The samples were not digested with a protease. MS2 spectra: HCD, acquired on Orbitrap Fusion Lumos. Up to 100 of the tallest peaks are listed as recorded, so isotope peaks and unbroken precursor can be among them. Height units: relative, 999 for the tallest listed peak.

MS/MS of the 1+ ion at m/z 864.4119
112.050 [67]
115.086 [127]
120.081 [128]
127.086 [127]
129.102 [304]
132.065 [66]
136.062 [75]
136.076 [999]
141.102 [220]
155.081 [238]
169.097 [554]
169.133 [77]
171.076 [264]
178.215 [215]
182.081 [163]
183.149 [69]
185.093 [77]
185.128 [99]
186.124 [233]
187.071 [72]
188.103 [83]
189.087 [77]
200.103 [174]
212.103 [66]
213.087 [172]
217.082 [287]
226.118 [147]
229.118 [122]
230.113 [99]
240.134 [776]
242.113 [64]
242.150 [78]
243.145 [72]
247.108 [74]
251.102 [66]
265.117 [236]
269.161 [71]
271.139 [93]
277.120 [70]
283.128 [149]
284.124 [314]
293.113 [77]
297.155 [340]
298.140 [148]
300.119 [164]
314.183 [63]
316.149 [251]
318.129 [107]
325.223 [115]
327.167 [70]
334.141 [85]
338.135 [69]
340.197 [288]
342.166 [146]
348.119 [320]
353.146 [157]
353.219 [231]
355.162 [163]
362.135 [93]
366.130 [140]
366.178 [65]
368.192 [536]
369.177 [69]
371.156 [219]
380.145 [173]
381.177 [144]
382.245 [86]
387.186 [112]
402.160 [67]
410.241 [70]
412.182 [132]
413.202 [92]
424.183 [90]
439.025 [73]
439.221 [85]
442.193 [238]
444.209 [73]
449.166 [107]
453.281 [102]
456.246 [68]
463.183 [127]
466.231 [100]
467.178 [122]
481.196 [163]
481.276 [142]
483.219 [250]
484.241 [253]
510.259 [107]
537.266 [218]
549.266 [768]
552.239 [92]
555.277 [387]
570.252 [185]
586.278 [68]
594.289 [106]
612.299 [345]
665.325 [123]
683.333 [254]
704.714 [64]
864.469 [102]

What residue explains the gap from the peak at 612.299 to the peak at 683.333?
The gap comes to 71.034. The residue that fits is alanine (A), residue mass 71.037.

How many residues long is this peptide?
Length: 9 residues.

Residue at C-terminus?
Residue: tyrosine (Y).

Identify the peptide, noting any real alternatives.
LSDPAAGAY (0.99)

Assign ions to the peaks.
182.081: y1 | 381.177: y4 | 549.266: y6 | 316.149: b3 | 413.202: b4 | 484.241: b5 | 555.277: b6 | 612.299: b7 | 683.333: b8 | 466.231: b5-H2O | 537.266: b6-H2O | 594.289: b7-H2O | 665.325: b8-H2O | 456.246: a5 | 200.103: internal-AAG | 240.134: internal-PAA | 271.139: internal-AAGA | 284.124: internal-DPA | 297.155: internal-PAAG | 300.119: internal-SDP | 355.162: internal-DPAA | 368.192: internal-PAAGA | 371.156: internal-SDPA | 136.076: imm. Y

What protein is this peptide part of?
Protein timeless homolog (TIMELESS, Q9UNS1), residues 755 to 763.

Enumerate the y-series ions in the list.
y1, y4 and y6.